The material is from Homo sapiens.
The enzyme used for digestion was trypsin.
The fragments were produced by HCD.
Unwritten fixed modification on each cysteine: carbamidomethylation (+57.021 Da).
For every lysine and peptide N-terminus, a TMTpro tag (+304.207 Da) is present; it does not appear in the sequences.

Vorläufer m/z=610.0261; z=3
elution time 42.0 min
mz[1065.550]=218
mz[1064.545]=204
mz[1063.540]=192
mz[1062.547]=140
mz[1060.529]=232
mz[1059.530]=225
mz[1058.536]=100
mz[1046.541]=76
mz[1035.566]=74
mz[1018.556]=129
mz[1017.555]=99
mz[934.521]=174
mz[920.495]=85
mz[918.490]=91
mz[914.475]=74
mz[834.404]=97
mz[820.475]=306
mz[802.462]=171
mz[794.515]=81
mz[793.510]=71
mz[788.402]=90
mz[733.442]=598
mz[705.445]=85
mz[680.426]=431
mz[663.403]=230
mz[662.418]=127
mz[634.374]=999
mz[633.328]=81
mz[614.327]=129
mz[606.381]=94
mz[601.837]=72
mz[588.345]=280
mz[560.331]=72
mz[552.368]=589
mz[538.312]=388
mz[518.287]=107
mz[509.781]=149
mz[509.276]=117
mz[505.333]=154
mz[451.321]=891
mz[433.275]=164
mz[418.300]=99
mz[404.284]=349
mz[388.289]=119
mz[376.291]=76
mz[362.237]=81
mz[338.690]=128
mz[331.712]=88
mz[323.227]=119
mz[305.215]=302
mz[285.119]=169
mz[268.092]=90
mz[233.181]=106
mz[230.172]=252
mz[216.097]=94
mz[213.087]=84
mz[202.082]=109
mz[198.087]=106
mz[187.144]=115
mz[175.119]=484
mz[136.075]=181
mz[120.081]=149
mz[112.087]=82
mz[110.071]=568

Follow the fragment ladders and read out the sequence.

For the precursor at m/z 610.0261 in charge state 3+, the neutral mass is 1827.056 Da.

The y ladder begins at 19.018 (water plus a proton) and is read from the C-terminus:
y1 451.321: +432.303 = K(+304.21)
y2 552.368: +101.047 = T
y3 680.426: +128.058 = Q
y4 793.510: +113.084 = L/I
Remaining mass between the last y ion and MH+: 1034.55 = residues left unassigned

b series from the N-terminal end, starting value H+ (1.007):
b1 404.284: +403.277 = V with the terminal +304.21
b2 505.333: +101.049 = T
b3 634.374: +129.041 = E
b4 733.442: +99.068 = V
b5 820.475: +87.033 = S
b6 934.521: +114.046 = N
b7 1035.566: +101.045 = T

It matches VTEVSNTLQTK, which is 1827.060 Da by calculation. The steps do not tell L from I, so the letters chosen there are not shown by the ladders.

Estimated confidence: secure, 99%
Explained peaks: 198.087 (int(NT-H2O)), 202.082 (int(SN)), 216.097 (int(NT)), 305.215 (tag ion), 331.712 (y3-H2O^2+), 376.291 (a1), 404.284 (b1), 451.321 (y1), 505.333 (b2), 552.368 (y2), 606.381 (a3), 634.374 (b3), 662.418 (y3-H2O), 663.403 (y3-NH3), 680.426 (y3), 705.445 (a4), 733.442 (b4), 793.510 (y4), 802.462 (b5-H2O), 820.475 (b5), 934.521 (b6), 1017.555 (b7-H2O), 1035.566 (b7)